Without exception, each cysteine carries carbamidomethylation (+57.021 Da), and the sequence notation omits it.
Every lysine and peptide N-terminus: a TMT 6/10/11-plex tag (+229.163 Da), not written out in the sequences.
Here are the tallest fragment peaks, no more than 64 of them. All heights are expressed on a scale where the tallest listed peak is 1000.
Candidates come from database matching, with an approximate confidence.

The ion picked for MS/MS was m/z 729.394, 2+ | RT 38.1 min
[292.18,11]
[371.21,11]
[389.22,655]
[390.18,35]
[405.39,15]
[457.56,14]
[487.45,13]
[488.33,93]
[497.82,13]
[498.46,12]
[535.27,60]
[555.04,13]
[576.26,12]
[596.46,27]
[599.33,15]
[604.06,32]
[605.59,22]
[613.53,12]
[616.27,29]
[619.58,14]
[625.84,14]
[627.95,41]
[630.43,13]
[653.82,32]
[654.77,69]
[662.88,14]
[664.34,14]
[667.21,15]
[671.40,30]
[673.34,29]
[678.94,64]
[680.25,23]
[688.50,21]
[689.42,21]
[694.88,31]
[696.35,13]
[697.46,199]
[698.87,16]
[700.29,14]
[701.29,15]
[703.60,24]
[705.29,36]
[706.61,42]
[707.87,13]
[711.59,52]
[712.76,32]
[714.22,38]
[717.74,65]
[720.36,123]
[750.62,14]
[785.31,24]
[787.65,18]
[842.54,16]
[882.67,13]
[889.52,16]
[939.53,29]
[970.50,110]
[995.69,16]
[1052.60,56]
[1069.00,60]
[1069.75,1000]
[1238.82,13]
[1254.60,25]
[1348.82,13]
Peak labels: 389.22 y4 | 390.18 y4 isotope | 488.33 y5 | 616.27 y6 | 671.40 b4 | 673.34 y7 | 720.36 precursor-18^2 | 785.31 b5 | 970.50 b7 | 1052.60 b8-17 | 1069.75 b8
Potential peptides:
* TLNINGQVPTGD: confident
Modified residues: only the fixed ones
Calculated mass: 1456.7725 Da
Cleavages seen: 5 of 11
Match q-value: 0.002
Protein: Protein 4.1 (Epb41, P48193)
Location: 710-721
Protein's organism: Mus musculus
Measured neutral mass: 1456.773 Da
Specificity: one end was not made by the enzyme
Order not fixed by the main ion series: T1-I4, P9-D12

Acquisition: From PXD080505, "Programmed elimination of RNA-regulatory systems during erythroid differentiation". The study's record names Homo sapiens and Mus musculus. The study asks how the CTLH (GID) ubiquitin ligase complex, directed by YPEL5, eliminates RNA-regulatory proteins during late erythropoiesis. These runs are the 12 basic reversed-phase fractions of one TMT-multiplexed proteomics experiment on sorted blood reticulocytes, apparently comparing mice deficient in UBE2H or MAEA (CTLH pathway components) with controls. Peptides were generated by digestion with trypsin. For these spectra the fragmentation method was CID. The fragment scans are low resolution (about ±0.5 m/z).